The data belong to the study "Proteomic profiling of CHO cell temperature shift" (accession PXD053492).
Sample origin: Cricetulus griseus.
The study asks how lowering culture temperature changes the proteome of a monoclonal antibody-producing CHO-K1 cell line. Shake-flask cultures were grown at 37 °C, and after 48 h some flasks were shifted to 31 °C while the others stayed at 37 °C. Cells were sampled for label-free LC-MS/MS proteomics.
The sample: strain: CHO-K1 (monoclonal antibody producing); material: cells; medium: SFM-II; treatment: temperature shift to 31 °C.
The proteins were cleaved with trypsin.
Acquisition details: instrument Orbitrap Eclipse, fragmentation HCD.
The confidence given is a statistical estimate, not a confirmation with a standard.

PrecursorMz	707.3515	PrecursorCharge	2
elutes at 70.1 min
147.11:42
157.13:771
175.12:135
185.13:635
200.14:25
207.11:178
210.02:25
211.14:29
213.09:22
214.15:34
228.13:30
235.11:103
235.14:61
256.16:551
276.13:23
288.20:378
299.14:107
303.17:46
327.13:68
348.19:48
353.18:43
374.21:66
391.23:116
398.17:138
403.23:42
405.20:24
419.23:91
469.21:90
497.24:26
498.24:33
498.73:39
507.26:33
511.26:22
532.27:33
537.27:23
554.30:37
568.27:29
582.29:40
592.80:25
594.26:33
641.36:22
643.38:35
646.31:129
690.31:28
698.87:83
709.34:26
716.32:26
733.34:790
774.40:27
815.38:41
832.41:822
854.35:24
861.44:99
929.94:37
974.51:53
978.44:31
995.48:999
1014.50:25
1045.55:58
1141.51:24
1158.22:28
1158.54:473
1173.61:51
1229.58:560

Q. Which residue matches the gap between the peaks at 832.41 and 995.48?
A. The observed gap, 163.07, agrees with the residue mass of tyrosine (Y), 163.06.

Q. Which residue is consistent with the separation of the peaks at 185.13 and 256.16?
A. A residue mass of 71.04, that of alanine (A), matches the observed gap of 71.03.

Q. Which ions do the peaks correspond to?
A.
mz,ion
175.12,y1 +R
288.20,y2 +L
403.23,y3 +D
532.27,y4 +E
646.31,y5 +N
733.34,y6 +S
832.41,y7 +V
995.48,y8 +Y
498.24,y8 2+
1158.54,y9 +Y
1229.58,y10 +A
185.13,b2 +AI
256.16,b3 +A
419.23,b4 +Y
582.29,b5 +Y
716.32,y6-NH3
815.38,y7-NH3
1141.51,y9-NH3
157.13,a2
391.23,a4
554.30,a5
207.11,int AY-CO
235.11,int AY
299.14,int YY-CO
327.13,int YY
348.19,int IAY
398.17,int AYY
497.24,int AYYV

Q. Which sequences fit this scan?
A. AIAYYVSNEDLR
Chance of being right: 0.99

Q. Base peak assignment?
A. That peak, m/z 995.48, is y8: the last 8 residues (YVSNEDLR), charge 1+.

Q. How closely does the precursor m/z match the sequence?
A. Using the theoretical m/z of 707.3541, one obtains an error of -3.6 ppm.